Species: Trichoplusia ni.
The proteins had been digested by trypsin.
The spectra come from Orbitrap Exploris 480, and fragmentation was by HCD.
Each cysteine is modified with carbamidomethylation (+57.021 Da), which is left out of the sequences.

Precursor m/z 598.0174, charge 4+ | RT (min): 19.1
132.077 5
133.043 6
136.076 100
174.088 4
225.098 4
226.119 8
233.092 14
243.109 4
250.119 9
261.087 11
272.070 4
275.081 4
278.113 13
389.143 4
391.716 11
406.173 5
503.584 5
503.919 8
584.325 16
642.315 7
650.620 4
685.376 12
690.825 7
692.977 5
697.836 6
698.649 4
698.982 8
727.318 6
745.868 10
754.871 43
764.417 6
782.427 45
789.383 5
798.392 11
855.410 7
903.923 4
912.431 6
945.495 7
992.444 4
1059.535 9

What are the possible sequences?
YNQCNNSPQSHNYPTSGRHK - 0.99

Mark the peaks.
584.325 y5, 685.376 y6, 782.427 y7, 391.716 y7++, 945.495 y8, 1059.535 y9, 642.315 y11++, 754.871 y13++, 503.584 y13+++, 798.392 y14++, 855.410 y15++, 912.431 y16++, 992.444 y17++, 278.113 b2, 406.173 b3, 764.417 y7-H2O, 697.836 y12-NH3++, 745.868 y13-H2O++, 789.383 y14-H2O++, 903.923 y16-NH3++, 261.087 b2-NH3, 389.143 b3-NH3, 250.119 a2, 225.098 internal-SH, 226.119 internal-PQ, 243.109 internal-NQ, 275.081 internal-CN, 727.318 internal-PQSHNY, 133.043 imm(C(cam)), 136.076 imm(Y), 503.919 y13+++ isotope

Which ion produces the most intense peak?
Ion: imm(Y). m/z: 136.076. Corresponds to the immonium ion of tyrosine.

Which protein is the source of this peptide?
non-specific serine/threonine protein kinase (LOC113493668, A0A7E5VGT0), residues 351 to 370.

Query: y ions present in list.
y5, y6, y7, y8, y9, y11, y13, y14, y15, y16 and y17.

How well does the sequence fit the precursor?
Theory gives m/z 598.0176; the error is then -0.4 ppm.